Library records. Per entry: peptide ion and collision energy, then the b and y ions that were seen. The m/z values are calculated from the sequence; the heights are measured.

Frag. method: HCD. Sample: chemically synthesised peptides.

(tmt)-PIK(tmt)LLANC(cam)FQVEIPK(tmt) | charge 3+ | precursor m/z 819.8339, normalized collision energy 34
237.1679 2 y2++
376.2757 32 y1+
399.2861 5 b3++
440.3070 2 b2+
455.8281 9 b4++
473.3285 100 y2+
512.3702 15 b5++
547.8887 12 b6++
586.4125 17 y3+
604.9102 12 b7++
684.9255 28 b8++
715.4551 25 y4+
758.4597 21 b9++
822.4890 60 b10++
872.0232 26 b11++
910.6490 2 b4+
936.5445 31 b12++
942.5822 7 y6+
993.0865 9 b13++
1023.7330 3 b5+
1041.6129 3 b14++
1089.6505 3 y7+
1094.7701 2 b6+
1208.8131 2 b7+

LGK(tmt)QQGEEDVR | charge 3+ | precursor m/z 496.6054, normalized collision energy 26
171.1128 10 b2+
175.1190 21 y1+
264.6890 7 b3++
274.1874 100 y2+
328.7183 26 b4++
389.2143 6 y3+
392.7476 23 b5++
421.2583 7 b6++
480.7227 7 y8++
518.2569 17 y4+
528.3707 29 b3+
607.8144 66 b9++
647.2995 13 y5+
656.4293 7 b4+
659.3516 13 y9++
687.8624 18 y10++
704.3210 80 y6+
832.3795 17 y7+

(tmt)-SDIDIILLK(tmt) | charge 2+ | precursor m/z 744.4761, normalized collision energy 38
317.2022 11 b1+
376.2757 65 y1+
432.2292 62 b2+
489.3598 37 y2+
545.3132 10 b3+
602.4438 39 y3+
660.3402 100 b4+
715.5280 21 y4+
773.4243 45 b5+
828.6120 23 y5+
886.5083 48 b6+
943.6389 9 y6+
999.5924 28 b7+
1056.7230 9 y7+
1112.6764 10 b8+
1171.7500 4 y8+

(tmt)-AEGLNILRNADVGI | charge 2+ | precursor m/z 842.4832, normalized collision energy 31
301.2073 72 b1+
429.2456 4 y8++
430.2499 100 b2+
487.2714 39 b3+
599.3511 2 y11++
600.3555 47 b4+
698.8909 2 b11++
714.3984 79 b5+
744.3999 23 y7+
827.4824 83 b6+
857.4839 37 y8+
940.5665 38 b7+
970.5680 14 y9+
1084.6110 24 y10+
1197.6949 6 y11+
1254.7164 31 y12+
1383.7590 14 y13+
1396.7745 6 b11+

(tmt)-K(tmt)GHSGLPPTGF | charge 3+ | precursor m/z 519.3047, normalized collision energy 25
166.0863 7 y1+
223.1077 9 y2+
421.2082 1 y4+
463.2846 3 b5++
518.2609 11 y5+
519.8267 100 b6++
568.3530 3 b7++
667.4033 10 b9++
695.9140 7 b10++
1038.6460 1 b6+

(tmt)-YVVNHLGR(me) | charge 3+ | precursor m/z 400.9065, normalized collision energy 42
189.1346 29 y1+
246.1561 43 y2+
248.6532 6 y4++
359.2401 45 y3+
393.2336 100 b1+
492.3019 57 b2+
496.2990 8 y4+
591.3704 17 b3+
610.3420 5 y5+
705.4133 7 b4+
709.4104 1 y6+

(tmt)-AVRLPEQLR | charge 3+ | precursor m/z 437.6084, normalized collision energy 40
175.1190 78 y1+
278.6920 72 b3++
288.2030 11 y2+
301.2073 47 b1+
321.6821 23 y5++
335.2341 18 b4++
378.2242 2 y6++
383.7605 3 b5++
400.2757 45 b2+
416.2616 36 y3+
448.2818 74 b6++
456.2747 4 y7++
505.8089 10 y8++
512.3110 41 b7++
545.3042 34 y4+
556.3768 2 b3+
568.8531 13 b8++
642.3569 100 y5+
755.4410 20 y6+
895.5563 5 b6+
1023.6149 2 b7+

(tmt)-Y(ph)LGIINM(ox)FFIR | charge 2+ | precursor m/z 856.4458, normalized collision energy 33
175.1190 100 y1+
288.2030 19 y2+
435.2714 19 y3+
473.1999 85 b1+
582.3398 23 y4+
586.2839 34 b2+
643.3054 30 b3+
756.3895 62 b4+
843.4182 13 y6+
869.4735 52 b5+
956.5023 13 y7+
983.5165 26 b6+
1069.5863 2 y8+
1126.6078 13 y9+
1130.5519 6 b7+
1239.6918 10 y10+
1277.6202 5 b8+
1424.6887 4 b9+
1537.7727 6 b10+